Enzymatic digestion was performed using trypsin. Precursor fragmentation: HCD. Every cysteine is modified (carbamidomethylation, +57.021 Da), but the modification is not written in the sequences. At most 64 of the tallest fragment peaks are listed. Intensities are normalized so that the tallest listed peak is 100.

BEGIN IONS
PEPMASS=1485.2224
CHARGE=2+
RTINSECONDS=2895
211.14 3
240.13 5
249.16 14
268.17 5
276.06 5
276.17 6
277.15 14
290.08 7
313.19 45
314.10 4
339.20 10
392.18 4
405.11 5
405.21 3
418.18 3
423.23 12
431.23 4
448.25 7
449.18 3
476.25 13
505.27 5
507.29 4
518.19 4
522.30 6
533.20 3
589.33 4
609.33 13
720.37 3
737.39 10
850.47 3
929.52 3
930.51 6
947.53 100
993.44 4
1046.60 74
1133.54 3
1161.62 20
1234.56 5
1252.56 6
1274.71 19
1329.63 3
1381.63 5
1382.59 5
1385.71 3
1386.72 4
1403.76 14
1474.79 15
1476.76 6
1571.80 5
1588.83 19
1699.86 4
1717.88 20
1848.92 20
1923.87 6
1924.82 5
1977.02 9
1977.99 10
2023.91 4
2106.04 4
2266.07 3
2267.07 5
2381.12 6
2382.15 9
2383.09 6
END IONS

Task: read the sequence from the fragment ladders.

Taking the precursor at m/z 1485.2224 with its charge of 2+, we get a neutral mass of 2968.430 Da.

y-ion series, C-terminus onward, starting at 19.018 (water plus a proton):
y2 276.17: +257.15 = a gap (could be E + K, or R + T, in either order)
y3 423.23: +147.06 = F
y4 522.30: +99.07 = V
y5 609.33: +87.03 = S
y6 737.39: +128.06 = Q
y7 850.47: +113.08 = L/I
y8 947.53: +97.06 = P
y9 1046.60: +99.07 = V
y10 1161.62: +115.02 = D
y11 1274.71: +113.09 = L/I
y12 1403.76: +129.05 = E
y13 1474.79: +71.03 = A
y14 1588.83: +114.04 = N
y15 1717.88: +129.05 = E
y16 1848.92: +131.04 = M
y17 1977.02: +128.10 = K
y? 2381.12: +404.10 = a gap that this step does not resolve
Gap from the last y ion to MH+: 588.32 = a gap that this step does not resolve

b ladder from the N-terminus, baseline proton = 1.007:
b? 313.19: +312.18 = possibly R + R
b? 476.25: +163.06 = Y
b? 589.33: +113.08 = L/I
b? 993.44: +404.11 = a gap that this step does not resolve
b? 1252.56: +259.12 = a gap (could be K + M, in either order)

Together the steps give [312.18 Da]YL[404.11 Da]KMENAELDVPLQSVF[257.15 Da], with each open stretch written as its mass. Any L could be I.

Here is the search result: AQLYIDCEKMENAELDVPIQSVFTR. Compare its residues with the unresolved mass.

- AQL: calculated 312.180, observed 312.18
- DC(cam)E: calculated 404.100, observed 404.11
- TR: calculated 257.149, observed 257.15
Calculated mass 2968.431 Da; observed 2968.430 Da.

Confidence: almost certain
Assigned peaks: 211.14 [internal PI] | 249.16 [internal LY-CO] | 276.06 [internal DC] | 276.17 [y2] | 277.15 [internal LY] | 290.08 [internal CE] | 313.19 [b3] | 339.20 [internal PIQ] | 392.18 [internal YID] | 405.11 [internal DCE] | 405.21 [internal QLY] | 418.18 [internal CEK] | 423.23 [y3] | 448.25 [a4] | 476.25 [b4] | 505.27 [y4-NH3] | 518.19 [internal IDCE] | 522.30 [y4] | 533.20 [internal DCEK] | 589.33 [b5] | 609.33 [y5] | 720.37 [y6-NH3] | 737.39 [y6] | 850.47 [y7] | 929.52 [y8-H2O] | 930.51 [y8-NH3] | 947.53 [y8] | 993.44 [b8] | 1046.60 [y9] | 1133.54 [y19^2] | 1161.62 [y10] | 1234.56 [b10-H2O] | 1252.56 [b10] | 1274.71 [y11] | 1381.63 [b11] | 1386.72 [y12-NH3] | 1403.76 [y12] | 1474.79 [y13] | 1571.80 [y14-NH3] | 1588.83 [y14] | 1699.86 [y15-H2O] | 1717.88 [y15] | 1848.92 [y16] | 1923.87 [b16] | 1977.02 [y17] | 2106.04 [y18] | 2266.07 [y19] | 2267.07 [y19+i] | 2381.12 [y20]